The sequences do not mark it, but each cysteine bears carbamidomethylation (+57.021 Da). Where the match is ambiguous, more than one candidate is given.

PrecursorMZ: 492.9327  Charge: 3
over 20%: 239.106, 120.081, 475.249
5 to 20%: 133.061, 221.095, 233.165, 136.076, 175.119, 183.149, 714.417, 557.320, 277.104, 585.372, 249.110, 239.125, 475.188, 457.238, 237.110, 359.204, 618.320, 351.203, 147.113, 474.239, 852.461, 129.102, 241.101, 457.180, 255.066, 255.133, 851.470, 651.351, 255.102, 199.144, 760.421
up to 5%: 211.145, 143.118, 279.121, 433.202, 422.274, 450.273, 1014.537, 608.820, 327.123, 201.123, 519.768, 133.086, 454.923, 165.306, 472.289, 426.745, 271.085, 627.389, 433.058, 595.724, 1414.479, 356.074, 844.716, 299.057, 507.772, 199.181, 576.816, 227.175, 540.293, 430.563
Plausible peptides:
  FLTTYHELIPSR 99%
Modifications: none
Precursor error: -0.7 ppm
Matched intensity: 26%
Bond coverage: 8 of 11
Source protein: Sacsin (SACS, Q9NZJ4)
Organism: Homo sapiens
Precursor neutral mass: 1475.776 Da
Residues whose order the peaks leave open: F1-L2, P10-S11
Assigned peaks: 120.081: Imm-F, 136.076: Imm-Y, 175.119: y(1), 233.165: a(2), 359.204: y(3), 472.289: y(4), 507.772: y(8)^2+, 585.372: y(5), 608.820: y(10)^2+, 714.417: y(6), 851.470: y(7), 1014.537: y(8)

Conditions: This sample is of Homo sapiens origin. Recorded for this sample: strain: SMS-CTR; material: rhabdomyosarcoma cell line; genotype: HRAS Q61K mutant; extract: multiplexed kinase inhibitor bead enrichment. The proteins had been digested by trypsin. The mass spectrometer used was Q Exactive HF, with HCD as the fragmentation method.